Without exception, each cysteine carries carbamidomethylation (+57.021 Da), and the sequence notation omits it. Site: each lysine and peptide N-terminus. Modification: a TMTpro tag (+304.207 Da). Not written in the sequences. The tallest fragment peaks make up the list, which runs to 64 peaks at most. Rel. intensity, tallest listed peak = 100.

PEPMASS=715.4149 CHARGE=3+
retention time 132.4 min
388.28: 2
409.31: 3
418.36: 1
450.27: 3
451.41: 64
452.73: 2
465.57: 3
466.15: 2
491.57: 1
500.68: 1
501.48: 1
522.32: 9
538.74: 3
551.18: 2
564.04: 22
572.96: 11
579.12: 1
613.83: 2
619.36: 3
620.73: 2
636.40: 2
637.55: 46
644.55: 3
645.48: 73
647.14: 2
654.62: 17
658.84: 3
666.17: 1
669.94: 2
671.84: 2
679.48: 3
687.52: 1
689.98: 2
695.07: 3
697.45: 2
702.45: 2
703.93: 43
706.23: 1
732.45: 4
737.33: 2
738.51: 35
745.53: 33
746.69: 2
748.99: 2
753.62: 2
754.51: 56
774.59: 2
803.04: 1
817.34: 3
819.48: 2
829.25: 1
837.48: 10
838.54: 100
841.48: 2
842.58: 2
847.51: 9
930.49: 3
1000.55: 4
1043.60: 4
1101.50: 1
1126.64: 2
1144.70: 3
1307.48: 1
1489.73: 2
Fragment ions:
y1	451.41
b7++	522.32
y6++	551.18
b8-H2O++	564.04
b8++	572.96
y2-H2O	619.36
y2	637.55
b9-H2O++	645.48
b9++	654.62
b10-H2O++	695.07
b10++	703.93
y3	738.51
b11-H2O++	745.53
b11++	754.51
b5	817.34
y4-H2O	819.48
y4	837.48
b12-H2O++	838.54
b12++	847.51
b6	930.49
y5	1000.55
b7	1043.60
b8	1144.70
b11-H2O	1489.73
Sequence: SNPVDILTYVTWK, probability 0.99
Formula: C88[13C]14H160N18[15N]4O27
Error: +2.5 ppm
Share of listed intensity explained: 88%
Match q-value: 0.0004
From protein: L-lactate dehydrogenase B chain (Ldhb, P16125)
Residues: 138-150
Residues the ladder does not order: S1-D5

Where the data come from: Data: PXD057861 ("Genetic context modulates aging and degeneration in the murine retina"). Sample from Mus musculus. Sample details: material: retina; mixed conditions: nine mouse strains at 4, 12 and 18 months, both sexes, plus pooled carrier channel. The sample was digested using trypsin. Acquired on Orbitrap Eclipse with CID. Fragment tolerance: 0.5 m/z.